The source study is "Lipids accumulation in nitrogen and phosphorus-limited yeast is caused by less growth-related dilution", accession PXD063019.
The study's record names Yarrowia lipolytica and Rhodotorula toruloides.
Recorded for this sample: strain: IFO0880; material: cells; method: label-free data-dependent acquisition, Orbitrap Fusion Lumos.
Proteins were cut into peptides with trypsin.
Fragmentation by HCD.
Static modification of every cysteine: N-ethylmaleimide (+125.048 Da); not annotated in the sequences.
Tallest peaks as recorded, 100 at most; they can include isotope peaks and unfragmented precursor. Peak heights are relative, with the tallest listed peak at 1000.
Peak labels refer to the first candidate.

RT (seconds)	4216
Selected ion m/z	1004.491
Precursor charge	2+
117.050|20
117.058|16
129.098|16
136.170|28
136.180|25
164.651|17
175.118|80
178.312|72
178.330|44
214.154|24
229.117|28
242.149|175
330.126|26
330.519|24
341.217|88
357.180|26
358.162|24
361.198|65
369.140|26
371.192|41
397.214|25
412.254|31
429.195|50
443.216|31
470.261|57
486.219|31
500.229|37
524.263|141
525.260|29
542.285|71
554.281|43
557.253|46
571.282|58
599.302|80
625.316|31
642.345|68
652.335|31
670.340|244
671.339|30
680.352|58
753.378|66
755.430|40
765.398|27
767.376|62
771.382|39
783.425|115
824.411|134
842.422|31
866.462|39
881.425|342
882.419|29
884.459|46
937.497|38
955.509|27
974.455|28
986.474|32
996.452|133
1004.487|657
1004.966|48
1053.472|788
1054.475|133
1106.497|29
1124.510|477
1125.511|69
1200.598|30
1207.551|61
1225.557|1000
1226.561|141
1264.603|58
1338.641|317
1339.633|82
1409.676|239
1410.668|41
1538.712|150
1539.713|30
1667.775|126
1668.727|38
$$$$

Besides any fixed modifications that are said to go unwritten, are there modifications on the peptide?
No modifications to list.

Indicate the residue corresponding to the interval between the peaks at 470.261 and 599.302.
Observed 129.041, residue mass 129.043, matched to glutamate (E).

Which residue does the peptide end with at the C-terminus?
Residue: arginine (R).

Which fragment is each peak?
y_1 +R (175.118), y_2 +W (361.198), y_3 +Y (524.263), y_5 +GV (680.352), y_6 +S (767.376), y_7 +G (824.411), y_8 +G (881.425), y_9 +D (996.452), y_10 +G (1053.472), y_11 +A (1124.510), y_12 +T (1225.557), y_13 +I (1338.641), y_14 +A (1409.676), y_15 +E (1538.712), y_16 +E (1667.775), b_3 +GAI (242.149), b_4 +V (341.217), b_5 +E (470.261), b_6 +E (599.302), b_7 +A (670.340), b_8 +I (783.425), b_10 +TA (955.509), y_11-H2O (1106.497), y_12-H2O (1207.551), b_7-H2O (652.335), b_9-H2O (866.462), b_10-H2O (937.497), a_3 (214.154), a_7 (642.345), a_8 (755.430), p(2+) (1004.487), int VE (229.117), int EEA (330.126), int VEE (358.162), int VEEA (429.195), int EEAI (443.216), b_7 isotope (671.339), y_10 isotope (1054.475), y_11 isotope (1125.511), y_12 isotope (1226.561), y_13 isotope (1339.633), y_14 isotope (1410.668), y_15 isotope (1539.713)

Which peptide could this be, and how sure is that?
GAIVEEAITAGDGGSGVYWR (prob. 0.99)

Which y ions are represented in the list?
y1, y2, y3, y5, y6, y7, y8, y9, y10, y11, y12, y13, y14, y15 and y16.

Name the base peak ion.
The peak at m/z 1225.557 is assigned to y_12, which represents the last 12 residues (TAGDGGSGVYWR), charge 1+.

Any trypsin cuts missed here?
No, none.

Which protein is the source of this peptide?
Mitochondrial protein (Rt10032_c08g3444, A0A511KGC5, Rhodotorula toruloides), residues 872 to 891; number of other genes with the same peptide: 2.